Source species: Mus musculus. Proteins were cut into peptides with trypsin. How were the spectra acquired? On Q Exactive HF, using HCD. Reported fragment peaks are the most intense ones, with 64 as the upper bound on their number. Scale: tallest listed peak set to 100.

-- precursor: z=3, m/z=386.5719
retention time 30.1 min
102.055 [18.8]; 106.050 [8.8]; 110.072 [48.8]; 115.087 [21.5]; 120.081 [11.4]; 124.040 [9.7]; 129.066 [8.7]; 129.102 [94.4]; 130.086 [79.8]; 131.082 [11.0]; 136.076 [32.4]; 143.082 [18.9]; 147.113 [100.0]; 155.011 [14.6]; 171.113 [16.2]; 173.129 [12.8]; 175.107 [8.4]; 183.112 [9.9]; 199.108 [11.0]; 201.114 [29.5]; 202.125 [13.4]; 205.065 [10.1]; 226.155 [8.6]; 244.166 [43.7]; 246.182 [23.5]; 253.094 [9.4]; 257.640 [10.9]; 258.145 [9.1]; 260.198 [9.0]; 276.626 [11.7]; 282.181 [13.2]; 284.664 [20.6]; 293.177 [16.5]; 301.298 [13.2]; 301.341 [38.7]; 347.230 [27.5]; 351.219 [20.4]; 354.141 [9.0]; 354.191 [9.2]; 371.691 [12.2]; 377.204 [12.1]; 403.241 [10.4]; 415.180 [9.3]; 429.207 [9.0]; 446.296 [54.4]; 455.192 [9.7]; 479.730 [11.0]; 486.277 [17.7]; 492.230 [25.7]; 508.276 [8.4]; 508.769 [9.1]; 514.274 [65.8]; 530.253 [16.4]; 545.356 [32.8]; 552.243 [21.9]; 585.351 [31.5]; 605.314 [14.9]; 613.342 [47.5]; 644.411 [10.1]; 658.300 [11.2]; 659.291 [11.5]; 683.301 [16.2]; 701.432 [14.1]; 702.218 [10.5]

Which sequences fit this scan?
* SARAQVVVTVK | 0.99

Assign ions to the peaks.
ion	m/z
y1	147.11
y2	246.18
y3	347.23
y4	446.30
b5	514.27
b5^2	257.64
b6	613.34
y1-H2O	129.10
y1-NH3	130.09
a2	131.08
a5	486.28

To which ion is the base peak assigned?
m/z 147.113 is y1: the last residue (K), charge 1+.

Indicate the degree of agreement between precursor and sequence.
We calculate m/z 386.5715, so the error is +0.9 ppm.

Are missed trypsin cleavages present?
Uncut after R3; total 1.

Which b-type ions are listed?
b5 and b6.